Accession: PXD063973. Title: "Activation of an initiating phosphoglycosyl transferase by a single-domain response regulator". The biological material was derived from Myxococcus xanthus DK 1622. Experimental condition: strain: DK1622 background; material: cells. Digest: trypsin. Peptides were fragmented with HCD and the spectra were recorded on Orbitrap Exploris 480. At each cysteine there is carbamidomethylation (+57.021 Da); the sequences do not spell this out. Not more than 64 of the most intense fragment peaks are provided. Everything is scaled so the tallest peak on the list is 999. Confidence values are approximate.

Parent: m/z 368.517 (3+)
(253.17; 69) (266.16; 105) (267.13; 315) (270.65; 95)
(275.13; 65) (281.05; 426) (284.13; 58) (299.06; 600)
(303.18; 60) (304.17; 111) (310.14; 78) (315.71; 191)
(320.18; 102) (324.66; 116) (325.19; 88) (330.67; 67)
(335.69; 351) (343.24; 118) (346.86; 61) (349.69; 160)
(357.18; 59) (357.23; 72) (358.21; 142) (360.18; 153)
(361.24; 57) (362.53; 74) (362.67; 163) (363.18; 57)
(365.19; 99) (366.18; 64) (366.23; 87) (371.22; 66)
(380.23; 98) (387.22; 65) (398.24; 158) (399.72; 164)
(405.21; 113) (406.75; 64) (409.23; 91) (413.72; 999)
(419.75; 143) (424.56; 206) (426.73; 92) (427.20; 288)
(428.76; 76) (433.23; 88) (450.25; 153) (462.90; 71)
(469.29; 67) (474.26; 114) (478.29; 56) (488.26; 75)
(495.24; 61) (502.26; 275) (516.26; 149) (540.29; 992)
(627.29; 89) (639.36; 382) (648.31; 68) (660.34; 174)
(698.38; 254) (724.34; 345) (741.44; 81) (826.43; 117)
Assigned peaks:
* 413.72 = b7(2+)
* 502.26 = b4
* 698.38 = b6
* 349.69 = b6(2+)
* 826.43 = b7
* 474.26 = a4
* 405.21 = b7-NH3(2+)
* 365.19 = b3
Match: LNHHPVQMQ
Confidence: likely, 70%
Other contenders: none found